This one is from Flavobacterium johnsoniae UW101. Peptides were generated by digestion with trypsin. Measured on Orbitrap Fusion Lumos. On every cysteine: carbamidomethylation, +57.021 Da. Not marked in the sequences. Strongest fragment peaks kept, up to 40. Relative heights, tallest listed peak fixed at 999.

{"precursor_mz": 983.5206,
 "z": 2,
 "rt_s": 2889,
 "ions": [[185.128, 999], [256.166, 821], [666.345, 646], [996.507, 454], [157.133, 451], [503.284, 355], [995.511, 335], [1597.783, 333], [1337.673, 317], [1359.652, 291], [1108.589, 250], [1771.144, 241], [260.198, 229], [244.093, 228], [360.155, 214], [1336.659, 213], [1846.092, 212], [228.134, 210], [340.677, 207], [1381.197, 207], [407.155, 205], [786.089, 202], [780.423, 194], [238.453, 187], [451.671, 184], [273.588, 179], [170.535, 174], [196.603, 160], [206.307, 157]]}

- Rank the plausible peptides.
  LAAINFNNLSEIYNELK (prob. 99%)

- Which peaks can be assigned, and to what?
  157.13 is a2; 185.13 is b2; 228.13 is internal IN; 244.09 is internal NE; 256.17 is b3; 260.20 is y2; 407.16 is internal YNE; 503.28 is y4; 666.35 is y5; 995.51 is y8; 1108.59 is y9; 1597.78 is y13

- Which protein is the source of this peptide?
  Uncharacterized protein (Fjoh_3420, A5FEC9), residues 196 to 212.

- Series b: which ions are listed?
  b2 and b3.